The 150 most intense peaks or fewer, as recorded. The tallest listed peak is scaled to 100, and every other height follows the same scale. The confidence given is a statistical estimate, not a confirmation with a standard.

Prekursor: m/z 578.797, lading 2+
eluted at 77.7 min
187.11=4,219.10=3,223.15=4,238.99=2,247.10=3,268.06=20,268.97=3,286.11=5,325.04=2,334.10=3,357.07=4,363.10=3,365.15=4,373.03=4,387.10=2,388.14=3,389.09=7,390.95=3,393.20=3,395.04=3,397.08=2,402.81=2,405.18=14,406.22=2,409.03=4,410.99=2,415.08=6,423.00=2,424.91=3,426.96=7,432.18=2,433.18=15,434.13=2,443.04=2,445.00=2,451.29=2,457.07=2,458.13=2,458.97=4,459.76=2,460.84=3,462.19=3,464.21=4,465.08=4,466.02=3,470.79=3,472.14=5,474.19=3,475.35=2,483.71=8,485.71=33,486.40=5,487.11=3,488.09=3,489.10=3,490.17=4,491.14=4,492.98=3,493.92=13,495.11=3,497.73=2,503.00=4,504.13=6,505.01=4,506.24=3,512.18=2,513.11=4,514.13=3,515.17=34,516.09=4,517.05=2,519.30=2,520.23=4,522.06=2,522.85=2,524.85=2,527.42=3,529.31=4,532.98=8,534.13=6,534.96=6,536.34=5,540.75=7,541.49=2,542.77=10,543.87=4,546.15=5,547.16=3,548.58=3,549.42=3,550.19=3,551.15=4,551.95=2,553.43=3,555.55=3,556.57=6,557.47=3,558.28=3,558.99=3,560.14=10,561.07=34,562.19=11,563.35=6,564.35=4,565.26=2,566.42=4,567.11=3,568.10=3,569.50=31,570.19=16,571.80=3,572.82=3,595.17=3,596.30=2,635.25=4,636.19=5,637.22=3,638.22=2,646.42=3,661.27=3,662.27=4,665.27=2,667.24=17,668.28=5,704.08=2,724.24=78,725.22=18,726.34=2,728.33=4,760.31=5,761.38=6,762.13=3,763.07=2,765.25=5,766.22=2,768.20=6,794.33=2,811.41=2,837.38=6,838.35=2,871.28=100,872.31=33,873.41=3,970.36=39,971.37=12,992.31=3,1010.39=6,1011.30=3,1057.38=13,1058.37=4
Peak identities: 389.09 y3, 504.13 y4, 667.24 y5, 724.24 y6, 871.28 y7, 970.36 y8, 485.71 y8++, 1057.38 y9, 286.11 b3, 433.18 b4, 490.17 b5, 768.20 b7, 1010.39 b9, 268.06 b3-H2O, 415.08 b4-H2O, 472.14 b5-H2O, 635.25 b6-H2O, 992.31 b9-H2O, 405.18 a4, 569.50 parent-H2O++, 434.13 b4 iso1, 668.28 y5 iso1, 725.22 y6 iso1, 872.31 y7 iso1, 971.37 y8 iso1, 1011.30 b9 iso1, 1058.37 y9 iso1
Best hit: VSVFGYDLEK, 0.99
Molecular formula: C54H81N11O17; Intensity explained: 49%; Cleavages seen: 8 of 9; Taxon: Escherichia coli; Observed mass: 1155.579 Da; Order not shown by the fragments: L8-E9

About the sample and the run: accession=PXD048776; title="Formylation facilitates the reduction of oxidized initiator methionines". organism=Escherichia coli. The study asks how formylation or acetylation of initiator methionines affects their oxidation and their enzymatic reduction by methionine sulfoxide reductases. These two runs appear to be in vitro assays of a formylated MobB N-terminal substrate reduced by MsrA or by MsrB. The sample: method: C18 nanoLC, Orbitrap Fusion Lumos, positive mode, DDA CID. The digesting enzyme was trypsin. Peptides were fragmented with CID. Fragment m/z values are accurate only to about 0.5.